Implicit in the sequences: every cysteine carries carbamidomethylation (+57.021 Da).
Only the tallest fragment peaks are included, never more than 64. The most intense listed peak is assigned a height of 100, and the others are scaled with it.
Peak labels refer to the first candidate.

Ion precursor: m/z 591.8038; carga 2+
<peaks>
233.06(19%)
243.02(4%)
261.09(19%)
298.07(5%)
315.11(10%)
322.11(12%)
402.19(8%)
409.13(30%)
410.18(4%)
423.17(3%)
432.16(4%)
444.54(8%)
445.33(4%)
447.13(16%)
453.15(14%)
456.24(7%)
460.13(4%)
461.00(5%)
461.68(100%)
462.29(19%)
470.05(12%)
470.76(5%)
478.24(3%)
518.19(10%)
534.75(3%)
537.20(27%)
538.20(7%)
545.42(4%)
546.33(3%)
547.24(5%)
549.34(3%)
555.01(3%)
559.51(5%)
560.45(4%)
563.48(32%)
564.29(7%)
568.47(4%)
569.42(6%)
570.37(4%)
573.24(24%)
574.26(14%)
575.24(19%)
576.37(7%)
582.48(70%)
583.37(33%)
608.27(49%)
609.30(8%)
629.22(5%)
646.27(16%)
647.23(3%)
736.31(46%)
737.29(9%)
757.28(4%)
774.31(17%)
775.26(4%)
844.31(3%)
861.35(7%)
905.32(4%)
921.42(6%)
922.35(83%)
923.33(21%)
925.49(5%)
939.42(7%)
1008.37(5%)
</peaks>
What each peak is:
| m/z | ion |
|---|---|
| 233.06 | a2 |
| 243.02 | b2-H2O |
| 261.09 | b2 |
| 322.11 | y2 |
| 409.13 | y3 |
| 410.18 | y3 iso1 |
| 447.13 | b3 |
| 461.68 | y7 2+ |
| 518.19 | y8 2+ |
| 537.20 | y4 |
| 538.20 | y4 iso1 |
| 547.24 | a4 |
| 575.24 | b4 |
| 576.37 | b4 iso1 |
| 582.48 | p-H2O 2+ |
| 608.27 | y5 |
| 609.30 | y5 iso1 |
| 629.22 | b5-NH3 |
| 646.27 | b5 |
| 647.23 | b5 iso1 |
| 736.31 | y6 |
| 737.29 | y6 iso1 |
| 757.28 | b6-NH3 |
| 774.31 | b6 |
| 775.26 | b6 iso1 |
| 844.31 | b7-NH3 |
| 861.35 | b7 |
| 905.32 | y7-NH3 |
| 922.35 | y7 |
| 923.33 | y7 iso1 |
| 1008.37 | b8 |
Possible identities: {"FLWQAQSFR": "confident"}
Modified residues: none; Molecular formula: C57H79N15O13; Precursor mass error: -4.3 ppm; Bonds covered: 8 of 8; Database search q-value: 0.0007; Neutral mass: 1181.593 Da; Termini: one end was not made by the enzyme

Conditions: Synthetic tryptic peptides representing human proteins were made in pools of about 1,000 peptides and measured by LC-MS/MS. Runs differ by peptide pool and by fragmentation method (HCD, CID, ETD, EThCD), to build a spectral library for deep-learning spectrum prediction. The sample: run type: standard; material: synthetic tryptic peptide pool. Which instrument and fragmentation? Orbitrap Fusion ETD and CID. The fragment scans are low resolution (about ±0.5 m/z). The peptides are synthetic standards.